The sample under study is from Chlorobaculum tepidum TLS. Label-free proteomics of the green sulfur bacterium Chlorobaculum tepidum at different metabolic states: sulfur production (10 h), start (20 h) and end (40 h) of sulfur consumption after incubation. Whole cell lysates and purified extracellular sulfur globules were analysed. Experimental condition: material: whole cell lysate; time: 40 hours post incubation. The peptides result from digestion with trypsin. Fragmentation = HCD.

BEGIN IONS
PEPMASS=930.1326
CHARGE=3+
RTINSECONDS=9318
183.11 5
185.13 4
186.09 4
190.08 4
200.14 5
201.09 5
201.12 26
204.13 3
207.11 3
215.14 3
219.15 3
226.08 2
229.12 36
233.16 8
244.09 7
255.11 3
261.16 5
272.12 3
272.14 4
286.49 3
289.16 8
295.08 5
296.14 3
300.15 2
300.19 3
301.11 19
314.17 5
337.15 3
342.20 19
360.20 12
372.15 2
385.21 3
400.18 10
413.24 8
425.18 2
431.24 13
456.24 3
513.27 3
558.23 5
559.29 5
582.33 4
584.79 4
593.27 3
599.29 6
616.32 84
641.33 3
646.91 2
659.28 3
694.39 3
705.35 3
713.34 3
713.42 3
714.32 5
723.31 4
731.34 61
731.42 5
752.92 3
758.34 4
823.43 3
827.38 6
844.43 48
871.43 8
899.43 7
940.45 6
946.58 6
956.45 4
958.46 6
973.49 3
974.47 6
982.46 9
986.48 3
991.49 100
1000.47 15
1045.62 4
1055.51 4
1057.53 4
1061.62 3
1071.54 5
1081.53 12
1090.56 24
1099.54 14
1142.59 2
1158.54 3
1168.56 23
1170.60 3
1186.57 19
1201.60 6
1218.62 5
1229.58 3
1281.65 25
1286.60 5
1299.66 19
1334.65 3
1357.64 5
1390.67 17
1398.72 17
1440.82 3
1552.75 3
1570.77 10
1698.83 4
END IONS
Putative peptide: DLIAYEGHTVSLVGDQVFLDGQAANR [very high]
Mods: none | Share of listed intensity explained: 81% | Backbone bonds with an ion: 20 of 25 | Protein match: Signal peptidase I (lepB, Q8KCH1) | Observed mass: 2787.376 Da | Order taken from the database: D1-L2, Y5-E6, G7-H8, G14-D15, N25-R26
Fragment ions:
- y(9), 991.49
- y(6), 616.32
- y(7), 731.34
- y(8), 844.43
- b(2), 229.12
- a(2), 201.12
- b(12)-H2O, 1281.65
- y(10), 1090.56
- b(11)-H2O, 1168.56
- b(3), 342.20
- b(11), 1186.57
- b(12), 1299.66
- internal GDQ, 301.11
- b(13), 1398.72
- y(13), 1390.67
- b(9), 1000.47
- b(10), 1099.54
- y(4), 431.24
- b(10)-H2O, 1081.53
- y(3), 360.20
- internal VGDQ, 400.18
- b(15), 1570.77
- b(9)-H2O, 982.46
- a(8), 871.43
- y(2), 289.16
- b(4), 413.24
- internal FL-CO, 233.16
- internal DQ, 244.09
- b(8), 899.43
- y(6)-NH3, 599.29
- y(11)-NH3, 1201.60
- y(9)-NH3, 974.47
- y(5), 559.29
- y(7)-NH3, 714.32
- a(10), 1071.54
- y(11), 1218.62
- internal FL, 261.16
- b(11)-H2O(2+), 584.79
- internal IA, 185.13
- b(16), 1698.83
- y(2)-NH3, 272.14
- internal GQ, 186.09
- internal LVGD, 385.21
- internal VGD, 272.12
- y(9)-H2O, 973.49
- internal VSL, 300.19
- b(6), 705.35
- internal GHT, 296.14
- y(7)-H2O, 713.34
- b(12)-H2O(2+), 641.33
- internal EGHT, 425.18
- internal DGQA, 372.15